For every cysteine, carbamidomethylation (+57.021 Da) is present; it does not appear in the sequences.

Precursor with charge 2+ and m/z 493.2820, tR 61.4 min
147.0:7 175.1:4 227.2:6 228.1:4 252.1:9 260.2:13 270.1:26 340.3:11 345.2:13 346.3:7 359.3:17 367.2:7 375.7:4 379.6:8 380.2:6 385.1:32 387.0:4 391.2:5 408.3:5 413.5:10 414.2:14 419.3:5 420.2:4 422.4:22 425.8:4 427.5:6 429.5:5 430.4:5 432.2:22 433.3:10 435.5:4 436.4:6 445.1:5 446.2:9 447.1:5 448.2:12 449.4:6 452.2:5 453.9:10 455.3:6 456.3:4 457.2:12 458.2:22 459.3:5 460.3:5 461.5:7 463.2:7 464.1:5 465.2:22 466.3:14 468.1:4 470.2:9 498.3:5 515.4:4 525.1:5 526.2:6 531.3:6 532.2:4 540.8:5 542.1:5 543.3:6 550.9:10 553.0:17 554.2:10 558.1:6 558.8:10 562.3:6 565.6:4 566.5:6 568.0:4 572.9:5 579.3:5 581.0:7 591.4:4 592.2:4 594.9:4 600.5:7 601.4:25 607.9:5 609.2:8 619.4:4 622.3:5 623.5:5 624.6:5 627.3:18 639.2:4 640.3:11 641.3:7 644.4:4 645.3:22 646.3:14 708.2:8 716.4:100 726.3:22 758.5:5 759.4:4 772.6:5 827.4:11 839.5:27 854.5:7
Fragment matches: 147.0 -> y1+ +K; 260.2 -> y2+ +L; 359.3 -> y3+ +V; 601.4 -> y5+ +IE; 716.4 -> y6+ +D; 270.1 -> b2+ +[Formyl]-IQ; 385.1 -> b3+ +D; 498.3 -> b4+ +I; 627.3 -> b5+ +E; 726.3 -> b6+ +V; 839.5 -> b7+ +L; 827.4 -> y7-NH3+; 252.1 -> b2-H2O+; 367.2 -> b3-H2O+; 609.2 -> b5-H2O+; 470.2 -> a4+ or y4-H2O+
Likeliest peptide: [Formyl]-IQDIEVLK
How sure: 0.85
PTMs: formylation on the N-terminus
Theoretical neutral mass: 984.5492 Da
Precursor error: +0.3 ppm
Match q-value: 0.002
Measured neutral mass: 984.549 Da

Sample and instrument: The study's record names Mus musculus and Rattus norvegicus. Sample conditions: material: brain membrane fraction; treatment: affinity purification with anti-RTN4R; method: Orbitrap Elite, CID top10. The digestion used trypsin. Low-resolution MS/MS; allow 0.5 m/z on fragment masses.